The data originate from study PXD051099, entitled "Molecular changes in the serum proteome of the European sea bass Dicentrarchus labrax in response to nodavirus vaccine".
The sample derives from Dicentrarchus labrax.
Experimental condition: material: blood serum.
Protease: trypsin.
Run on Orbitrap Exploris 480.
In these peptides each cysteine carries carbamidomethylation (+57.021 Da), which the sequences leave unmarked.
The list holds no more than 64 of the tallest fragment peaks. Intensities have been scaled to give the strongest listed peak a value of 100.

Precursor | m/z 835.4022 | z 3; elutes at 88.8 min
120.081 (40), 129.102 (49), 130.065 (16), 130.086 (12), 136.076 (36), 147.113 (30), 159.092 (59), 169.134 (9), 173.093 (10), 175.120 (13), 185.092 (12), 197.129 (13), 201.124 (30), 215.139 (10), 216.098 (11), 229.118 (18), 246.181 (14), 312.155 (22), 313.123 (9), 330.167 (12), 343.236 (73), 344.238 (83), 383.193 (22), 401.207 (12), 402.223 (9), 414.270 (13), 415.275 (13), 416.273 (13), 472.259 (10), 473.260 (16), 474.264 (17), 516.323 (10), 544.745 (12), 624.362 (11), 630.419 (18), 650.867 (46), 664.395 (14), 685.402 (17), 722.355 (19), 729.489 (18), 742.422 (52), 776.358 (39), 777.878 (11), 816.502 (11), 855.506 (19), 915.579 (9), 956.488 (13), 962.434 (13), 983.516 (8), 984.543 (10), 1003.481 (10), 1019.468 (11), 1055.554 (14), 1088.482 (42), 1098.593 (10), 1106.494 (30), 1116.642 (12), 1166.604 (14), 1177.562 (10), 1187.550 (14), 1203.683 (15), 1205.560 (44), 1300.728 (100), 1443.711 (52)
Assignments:
y1: 175.120
y5: 624.362
y8: 983.516
y12: 1443.711
y12++: 722.355
b2: 229.118
b3: 330.167
b4: 401.207
y13-NH3++: 777.878
b3-H2O: 312.155
b4-H2O: 383.193
a2: 201.124
Imm-Y: 136.076
Leading candidate: DLTAVSTNMQPYAEEMVAHLQR (90%)
PTMs: none
Chemical formula: C106H170N30O36S2
Calculated mass: 2503.1835 Da
Backbone bonds with an ion: 7 of 21
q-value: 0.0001
Measured neutral mass: 2503.185 Da
Order not shown by the fragments: D1-L2, V5-Q10, P11-E14, E15-V17, A18-Q21
Looks chimeric with: KPDGSYGAWGSVPSSNWVTALVVK (3+), giving y1 147.113, y2 246.181, y6 630.419, y7 729.489, b8 776.358, b10 1019.468, b11 1106.494, y10 1116.642, y11 1203.683, b12 1205.560, y12 1300.728